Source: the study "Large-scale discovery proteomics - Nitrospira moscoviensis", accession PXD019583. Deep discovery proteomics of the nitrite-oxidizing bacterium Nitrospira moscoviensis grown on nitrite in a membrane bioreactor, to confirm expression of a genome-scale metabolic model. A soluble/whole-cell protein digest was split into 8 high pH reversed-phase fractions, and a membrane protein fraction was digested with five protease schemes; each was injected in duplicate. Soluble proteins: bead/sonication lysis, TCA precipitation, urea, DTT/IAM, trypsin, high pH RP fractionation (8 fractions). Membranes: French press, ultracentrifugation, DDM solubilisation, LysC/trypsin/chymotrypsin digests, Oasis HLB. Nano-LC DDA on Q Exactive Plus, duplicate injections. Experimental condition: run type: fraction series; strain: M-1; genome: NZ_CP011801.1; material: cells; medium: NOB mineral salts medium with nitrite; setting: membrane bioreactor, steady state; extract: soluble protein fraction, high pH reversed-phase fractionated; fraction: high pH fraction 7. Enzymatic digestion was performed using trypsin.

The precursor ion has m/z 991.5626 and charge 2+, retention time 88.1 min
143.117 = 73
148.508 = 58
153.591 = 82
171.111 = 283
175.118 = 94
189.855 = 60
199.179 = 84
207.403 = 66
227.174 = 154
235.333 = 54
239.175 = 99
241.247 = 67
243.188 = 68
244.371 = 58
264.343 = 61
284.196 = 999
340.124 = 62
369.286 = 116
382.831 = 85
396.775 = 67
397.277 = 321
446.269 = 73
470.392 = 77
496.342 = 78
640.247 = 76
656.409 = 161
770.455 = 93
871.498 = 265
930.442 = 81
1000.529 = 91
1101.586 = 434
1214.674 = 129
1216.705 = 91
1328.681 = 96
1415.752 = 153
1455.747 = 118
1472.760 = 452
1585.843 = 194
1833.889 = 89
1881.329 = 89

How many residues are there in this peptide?
19 residues in total.

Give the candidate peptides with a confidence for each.
AVLLIGSNITETNPLTAVR
ID confidence: confident
Other possibilities: none

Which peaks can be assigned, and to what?
- b3, 284.196
- y14, 1472.760
- y10, 1101.586
- b4, 397.277
- b2, 171.111
- y8, 871.498
- y15, 1585.843
- y6, 656.409
- int LL, 227.174
- y13, 1415.752
- y11, 1214.674
- y14-17, 1455.747
- a4, 369.286
- y1, 175.118
- y7, 770.455
- y9, 1000.529
- int LL-28, 199.179
- y4, 446.269
- a2, 143.117

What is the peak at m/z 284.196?
m/z 284.196, ion b3, the first 3 residues (AVL), charge 1+.

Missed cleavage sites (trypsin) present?
Missed cleavages: none.

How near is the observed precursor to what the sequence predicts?
A theoretical m/z of 991.5677 puts the error at -5.1 ppm.

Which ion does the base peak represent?
The peak at m/z 284.196 is the ion b3, which here means the first 3 residues (AVL), charge 1+.